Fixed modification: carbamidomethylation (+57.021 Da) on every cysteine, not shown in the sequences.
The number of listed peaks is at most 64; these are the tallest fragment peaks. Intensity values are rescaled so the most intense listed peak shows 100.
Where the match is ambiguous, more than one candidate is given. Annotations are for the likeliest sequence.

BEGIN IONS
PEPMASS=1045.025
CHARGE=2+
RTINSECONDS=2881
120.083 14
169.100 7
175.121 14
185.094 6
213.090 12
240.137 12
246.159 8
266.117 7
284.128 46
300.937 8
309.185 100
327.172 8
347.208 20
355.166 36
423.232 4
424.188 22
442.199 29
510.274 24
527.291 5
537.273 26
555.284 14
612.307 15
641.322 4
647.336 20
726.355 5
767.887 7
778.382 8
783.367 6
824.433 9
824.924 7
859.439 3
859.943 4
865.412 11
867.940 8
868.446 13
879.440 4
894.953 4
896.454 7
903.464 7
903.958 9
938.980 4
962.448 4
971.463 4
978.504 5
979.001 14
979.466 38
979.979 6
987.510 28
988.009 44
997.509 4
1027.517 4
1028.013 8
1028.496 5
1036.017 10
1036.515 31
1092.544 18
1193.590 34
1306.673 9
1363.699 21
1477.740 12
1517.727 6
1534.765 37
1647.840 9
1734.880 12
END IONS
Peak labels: 169.10 = internal-PA, 175.12 = y1, 185.09 = a2, 213.09 = b2, 240.14 = internal-PAA, 246.16 = y2, 266.12 = b3-H2O, 284.13 = b3, 327.17 = a4, 347.21 = y3, 355.17 = b4, 424.19 = b5-H2O, 442.20 = b5, 510.27 = y4, 527.29 = a6, 537.27 = b6-H2O, 555.28 = b6, 612.31 = b7, 647.34 = y5, 726.36 = b8, 767.89 = y14(2+), 778.38 = y6, 783.37 = b9, 824.43 = y15(2+), 859.44 = y16-NH3(2+), 859.94 = y16-NH3(2+) iso1, 865.41 = y7, 867.94 = y16(2+), 868.45 = y16(2+) iso1, 879.44 = b10-NH3, 894.95 = y17-NH3(2+), 896.45 = b10, 903.46 = y17(2+), 903.96 = y17(2+) iso1, 938.98 = y18(2+), 978.50 = y19-H2O(2+), 979.00 = y19-NH3(2+), 987.51 = y19(2+), 988.01 = y19(2+) iso1, 997.51 = b11, 1036.02 = prec-H2O(2+), 1036.52 = prec-NH3(2+), 1092.54 = y9, 1193.59 = y10, 1306.67 = y11, 1363.70 = y12, 1477.74 = y13, 1517.73 = y14-NH3, 1534.77 = y14, 1647.84 = y15, 1734.88 = y16
Best match: DPAASLGNGLTINSMHYTAR, very high
Mods: none
Formula: C88H141N27O30S
Monoisotopic mass: 2088.0058 Da
Bond coverage: 18 of 19
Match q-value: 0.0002
Source protein: Arginine deiminase (arcA, A0AAW9JM70)
Species: Carnobacterium maltaromaticum
Observed mass: 2088.035 Da

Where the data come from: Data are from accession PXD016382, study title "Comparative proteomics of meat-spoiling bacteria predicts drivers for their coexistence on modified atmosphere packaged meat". The sample: material: bacterial cells; medium: meat simulation medium; time: exponential growth phase. For digestion, trypsin was used. The instrument was Q Exactive HF-X, and the fragmentation method was HCD.